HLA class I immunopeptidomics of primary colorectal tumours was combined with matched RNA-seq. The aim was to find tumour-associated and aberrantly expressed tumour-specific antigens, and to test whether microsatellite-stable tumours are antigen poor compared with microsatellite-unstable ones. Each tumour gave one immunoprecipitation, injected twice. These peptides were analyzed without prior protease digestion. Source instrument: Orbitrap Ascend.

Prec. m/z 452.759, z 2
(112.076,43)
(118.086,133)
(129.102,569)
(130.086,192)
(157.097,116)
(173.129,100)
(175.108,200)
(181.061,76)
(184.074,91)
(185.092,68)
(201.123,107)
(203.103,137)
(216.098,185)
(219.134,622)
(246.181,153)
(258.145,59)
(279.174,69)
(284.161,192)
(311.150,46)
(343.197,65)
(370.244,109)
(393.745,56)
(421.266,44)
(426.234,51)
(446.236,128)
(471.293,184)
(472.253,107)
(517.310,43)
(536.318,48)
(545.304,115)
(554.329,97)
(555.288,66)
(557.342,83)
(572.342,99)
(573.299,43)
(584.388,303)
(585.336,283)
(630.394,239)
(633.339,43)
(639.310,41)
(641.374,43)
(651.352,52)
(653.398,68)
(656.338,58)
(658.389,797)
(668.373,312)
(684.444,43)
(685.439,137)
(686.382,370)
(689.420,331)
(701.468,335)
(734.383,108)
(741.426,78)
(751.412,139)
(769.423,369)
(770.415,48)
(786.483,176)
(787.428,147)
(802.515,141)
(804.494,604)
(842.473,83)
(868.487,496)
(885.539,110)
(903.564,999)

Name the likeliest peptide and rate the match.
SQKGALTTV
Confidence: 0.99

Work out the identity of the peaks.
a7 658.389
y2 219.134
b7 686.382
b8-18 769.423
y7 689.420
b7-18 668.373
b6 585.336
b2 216.098
b8 787.428
y1 118.086
internal-KGAL 370.244
y2-18 201.123
b5 472.253
a6 557.342
internal-GALT 343.197